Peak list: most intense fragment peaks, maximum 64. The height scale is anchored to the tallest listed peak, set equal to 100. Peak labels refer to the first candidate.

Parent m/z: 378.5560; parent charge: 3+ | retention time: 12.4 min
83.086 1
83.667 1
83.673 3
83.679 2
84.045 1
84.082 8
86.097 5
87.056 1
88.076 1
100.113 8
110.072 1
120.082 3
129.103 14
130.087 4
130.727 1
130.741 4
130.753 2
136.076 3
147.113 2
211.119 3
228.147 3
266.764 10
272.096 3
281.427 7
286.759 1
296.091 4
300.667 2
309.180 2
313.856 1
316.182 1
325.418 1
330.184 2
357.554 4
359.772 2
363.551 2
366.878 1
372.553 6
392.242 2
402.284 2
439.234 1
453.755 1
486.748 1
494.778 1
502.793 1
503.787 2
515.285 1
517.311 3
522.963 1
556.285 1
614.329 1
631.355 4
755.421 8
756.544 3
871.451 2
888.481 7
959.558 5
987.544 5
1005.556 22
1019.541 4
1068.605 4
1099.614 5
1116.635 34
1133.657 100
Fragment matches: {"84.08": "imm. K-NH3", "87.06": "imm. N", "120.08": "imm. F", "129.10": "y1-H2O", "130.09": "y1-NH3", "147.11": "y1", "211.12": "b2-NH3", "228.15": "b2", "300.67": "b5-NH3(2+)", "309.18": "b5(2+)", "316.18": "y5(2+)", "372.55": "prec-H2O(3+)", "402.28": "y3", "517.31": "y4", "614.33": "y5-NH3", "631.36": "y5", "871.45": "b7-NH3", "888.48": "b7", "959.56": "a8", "987.54": "b8", "1133.66": "prec"}
Sequences that fit:
* ARFKNDRVK (prob. 0.90)
Chemical formula: C49H84N18O13
Theoretical neutral mass: 1132.6465 Da
Bond coverage: 6 of 8
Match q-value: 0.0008
From protein: Nucleolar transcription factor 1 (UBTF, P17480)
Species: Homo sapiens
Order not shown by the fragments: A1-R2, F3-K4

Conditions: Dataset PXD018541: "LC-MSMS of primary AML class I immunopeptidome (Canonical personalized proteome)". This sample is of Homo sapiens origin. A protease was not used on the sample before the peptides were measured. Instrument = Q Exactive HF.